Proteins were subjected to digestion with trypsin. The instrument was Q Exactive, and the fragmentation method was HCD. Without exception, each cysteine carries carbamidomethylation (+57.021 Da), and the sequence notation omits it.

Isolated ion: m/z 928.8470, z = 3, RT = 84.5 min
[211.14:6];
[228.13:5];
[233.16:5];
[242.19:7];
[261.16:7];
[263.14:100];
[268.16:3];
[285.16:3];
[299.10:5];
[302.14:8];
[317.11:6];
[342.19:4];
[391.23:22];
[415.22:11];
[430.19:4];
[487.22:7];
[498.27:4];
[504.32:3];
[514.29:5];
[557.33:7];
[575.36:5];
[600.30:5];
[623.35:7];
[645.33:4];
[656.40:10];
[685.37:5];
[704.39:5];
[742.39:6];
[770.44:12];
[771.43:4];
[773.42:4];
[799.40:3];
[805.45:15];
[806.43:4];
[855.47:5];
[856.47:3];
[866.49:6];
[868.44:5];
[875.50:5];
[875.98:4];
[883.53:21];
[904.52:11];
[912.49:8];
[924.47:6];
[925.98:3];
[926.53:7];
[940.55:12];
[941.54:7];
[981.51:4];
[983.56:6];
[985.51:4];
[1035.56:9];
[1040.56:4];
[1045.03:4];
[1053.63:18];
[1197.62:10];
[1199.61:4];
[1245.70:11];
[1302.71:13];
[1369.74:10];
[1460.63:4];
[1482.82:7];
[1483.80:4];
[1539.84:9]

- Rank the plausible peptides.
  1. KITDVVNIGIGGSDLGPLMVTEALKPF | firm

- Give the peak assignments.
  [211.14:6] [internal PL];
[228.13:5] [internal NI];
[233.16:5] [?];
[242.19:7] [b2];
[261.16:7] [?];
[263.14:100] [y2];
[268.16:3] [internal LGP];
[285.16:3] [internal NIG];
[299.10:5] [?];
[302.14:8] [internal TEA];
[317.11:6] [internal GGSD];
[342.19:4] [internal PLM];
[391.23:22] [y3];
[415.22:11] [internal TDVV];
[430.19:4] [?];
[487.22:7] [?];
[498.27:4] [?];
[504.32:3] [y4];
[514.29:5] [?];
[557.33:7] [b5];
[575.36:5] [y5];
[600.30:5] [?];
[623.35:7] [y11^2+];
[645.33:4] [?];
[656.40:10] [b6];
[685.37:5] [b14^2+];
[704.39:5] [y6];
[742.39:6] [?];
[770.44:12] [b7];
[771.43:4] [?];
[773.42:4] [?];
[799.40:3] [?];
[805.45:15] [y7];
[806.43:4] [?];
[855.47:5] [?];
[856.47:3] [?];
[866.49:6] [b8-17];
[868.44:5] [?];
[875.50:5] [b18^2+];
[875.98:4] [?];
[883.53:21] [b8];
[904.52:11] [y8];
[912.49:8] [?];
[924.47:6] [?];
[925.98:3] [?];
[926.53:7] [?];
[940.55:12] [b9];
[941.54:7] [?];
[981.51:4] [?];
[983.56:6] [?];
[985.51:4] [?];
[1035.56:9] [y9];
[1040.56:4] [?];
[1045.03:4] [?];
[1053.63:18] [b10];
[1197.62:10] [?];
[1199.61:4] [?];
[1245.70:11] [y11];
[1302.71:13] [y12];
[1369.74:10] [b14];
[1460.63:4] [?];
[1482.82:7] [b15];
[1483.80:4] [?];
[1539.84:9] [b16]

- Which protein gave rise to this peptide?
  Glucose-6-phosphate isomerase (PSYICH_LOCUS11552, A0A9P0D3Q4), residues 152 to 178.

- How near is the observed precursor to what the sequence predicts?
  The calculated m/z equals 928.8454; accordingly, the error equals +1.7 ppm.

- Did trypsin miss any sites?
  Missed cleavages: 1; C-terminal to K1.

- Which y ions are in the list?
  y2, y3, y4, y5, y6, y7, y8, y9, y11 and y12.